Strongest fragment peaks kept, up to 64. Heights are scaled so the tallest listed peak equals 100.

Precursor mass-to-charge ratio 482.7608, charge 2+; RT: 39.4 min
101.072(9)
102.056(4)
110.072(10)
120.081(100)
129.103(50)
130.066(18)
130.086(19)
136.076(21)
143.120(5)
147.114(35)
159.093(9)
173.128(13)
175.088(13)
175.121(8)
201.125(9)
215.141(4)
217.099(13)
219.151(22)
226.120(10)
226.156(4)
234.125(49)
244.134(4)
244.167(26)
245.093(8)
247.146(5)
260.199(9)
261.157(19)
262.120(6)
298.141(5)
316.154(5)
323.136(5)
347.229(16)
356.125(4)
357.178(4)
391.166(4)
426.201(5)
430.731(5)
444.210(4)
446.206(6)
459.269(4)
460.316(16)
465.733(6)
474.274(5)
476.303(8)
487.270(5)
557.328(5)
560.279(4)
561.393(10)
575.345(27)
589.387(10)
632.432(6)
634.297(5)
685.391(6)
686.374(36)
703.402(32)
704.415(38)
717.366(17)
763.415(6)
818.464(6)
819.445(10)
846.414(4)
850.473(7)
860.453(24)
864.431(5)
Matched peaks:
147.114	y_1
260.199	y_2
347.229	y_3
460.316	y_4
575.345	y_5
703.402	y_6
850.473	y_7
262.120	b_2
129.103	y_1-H2O
130.086	y_1-NH3
557.328	y_5-H2O
685.391	y_6-H2O
686.374	y_6-NH3
245.093	b_2-NH3
234.125	a_2
173.128	internal LS-CO
201.125	internal LS
298.141	internal DLS-H2O
316.154	internal DLS
357.178	internal QDL
391.166	internal FQD
444.210	internal QDLS
101.072	imm Q
120.081	imm F
Best hit: NFQDLSLK (0.99)
Calculated mass: 963.5025 Da; Error: +4.7 ppm; Cleavages seen: 7 of 7; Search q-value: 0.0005; From protein: Ribonuclease P protein component, mitochondrial (RPM2, Q02773); Position in protein: 142-149

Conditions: Sample organism: Saccharomyces cerevisiae. The sample: material: mitochondria; genotype: fmp40 deletion; method: Orbitrap Exploris 480, DDA positive mode. Proteins were subjected to digestion with trypsin. Spectra were acquired by HCD fragmentation.